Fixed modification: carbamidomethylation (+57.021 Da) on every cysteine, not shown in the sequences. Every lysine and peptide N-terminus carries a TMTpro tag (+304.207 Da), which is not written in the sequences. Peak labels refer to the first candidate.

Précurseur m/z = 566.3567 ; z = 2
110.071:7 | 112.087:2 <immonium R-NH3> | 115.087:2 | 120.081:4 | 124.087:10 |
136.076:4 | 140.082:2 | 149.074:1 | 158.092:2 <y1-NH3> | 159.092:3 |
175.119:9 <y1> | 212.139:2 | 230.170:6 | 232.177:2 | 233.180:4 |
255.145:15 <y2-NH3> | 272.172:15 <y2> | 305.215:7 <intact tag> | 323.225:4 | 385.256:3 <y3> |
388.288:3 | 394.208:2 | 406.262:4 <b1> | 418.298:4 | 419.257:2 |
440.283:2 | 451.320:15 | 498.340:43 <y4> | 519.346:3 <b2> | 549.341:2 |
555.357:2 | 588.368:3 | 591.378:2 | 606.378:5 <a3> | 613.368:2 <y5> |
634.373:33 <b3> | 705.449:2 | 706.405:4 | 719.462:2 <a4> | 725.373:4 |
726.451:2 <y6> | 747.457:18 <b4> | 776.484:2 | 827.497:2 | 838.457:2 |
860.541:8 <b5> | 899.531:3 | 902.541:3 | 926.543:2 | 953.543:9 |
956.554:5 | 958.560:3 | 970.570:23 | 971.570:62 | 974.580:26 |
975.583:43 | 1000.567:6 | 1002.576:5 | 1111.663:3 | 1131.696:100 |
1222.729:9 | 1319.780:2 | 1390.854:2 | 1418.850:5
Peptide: TLDIIPR (prob. 0.99)
Formula: C45[13C]7H91N11[15N]2O14; Calculated monoisotopic mass: 1130.6984 Da; Explained intensity: 29%; Order not fixed by the main ion series: none

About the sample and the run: Sample source (organism): Rattus norvegicus. Sample details: material: hippocampus; time: aged (70 weeks old at start); tmt mix: ethanol gavage and water gavage rats; fraction: 8. The protease here was trypsin. Which instrument? Q Exactive HF.